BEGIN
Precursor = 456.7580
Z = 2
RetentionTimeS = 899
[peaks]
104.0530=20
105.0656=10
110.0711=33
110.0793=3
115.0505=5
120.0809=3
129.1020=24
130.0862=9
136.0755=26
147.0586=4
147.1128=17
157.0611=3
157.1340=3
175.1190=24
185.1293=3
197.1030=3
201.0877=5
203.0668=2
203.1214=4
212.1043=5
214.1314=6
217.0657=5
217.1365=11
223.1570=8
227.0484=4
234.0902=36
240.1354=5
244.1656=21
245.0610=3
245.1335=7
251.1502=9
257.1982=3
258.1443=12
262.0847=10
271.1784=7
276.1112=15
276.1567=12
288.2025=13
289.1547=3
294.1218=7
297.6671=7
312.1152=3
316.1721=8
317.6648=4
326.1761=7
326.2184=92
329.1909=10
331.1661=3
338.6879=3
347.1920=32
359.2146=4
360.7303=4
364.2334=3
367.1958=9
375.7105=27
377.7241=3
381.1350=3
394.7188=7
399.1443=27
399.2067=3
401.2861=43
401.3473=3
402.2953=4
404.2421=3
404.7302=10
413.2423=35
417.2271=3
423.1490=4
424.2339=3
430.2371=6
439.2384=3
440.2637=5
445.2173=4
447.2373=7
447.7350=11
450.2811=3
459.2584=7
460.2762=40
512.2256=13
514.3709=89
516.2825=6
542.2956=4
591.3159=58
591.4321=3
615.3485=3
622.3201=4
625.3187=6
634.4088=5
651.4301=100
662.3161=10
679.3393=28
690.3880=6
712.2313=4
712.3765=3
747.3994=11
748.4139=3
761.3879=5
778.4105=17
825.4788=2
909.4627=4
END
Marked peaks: [(175.1190, "y1"), (288.2025, "y2"), (401.2861, "y3"), (514.3709, "y4"), (651.4301, "y5"), (326.2184, "y5++"), (825.4788, "y6"), (413.2423, "y6++"), (262.0847, "b2"), (399.1443, "b3"), (512.2256, "b4"), (625.3187, "b5"), (271.1784, "y2-NH3"), (634.4088, "y5-NH3"), (404.7302, "y6-NH3++"), (381.1350, "b3-H2O"), (234.0902, "a2"), (223.1570, "internal HL-CO"), (251.1502, "internal HL"), (364.2334, "internal HLI"), (110.0711, "imm H")]
Possible sequences:
#1 SC[Propionamide]HLILR (prob. 90%)
Chemical formula: C39H69N13O10S | Monoisotopic mass: 911.5011 Da | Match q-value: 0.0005 | Protein: Phospho-2-dehydro-3-deoxyheptonate aldolase (Amuc_0744, B2UQ45) | Protein positions: 229-235 | Organism: Akkermansia muciniphila | Stretches of unproven order: none

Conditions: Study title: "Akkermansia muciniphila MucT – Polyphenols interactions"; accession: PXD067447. Species of origin: Akkermansia muciniphila ATCC BAA-835. Experimental condition: strain: MucT (ATCC BAA-835); material: cells; medium: basal medium; treatment: vehicle control; time: 21 h. Digest: trypsin. The fragmentation method was HCD, and the measurements were made on Orbitrap Exploris 480.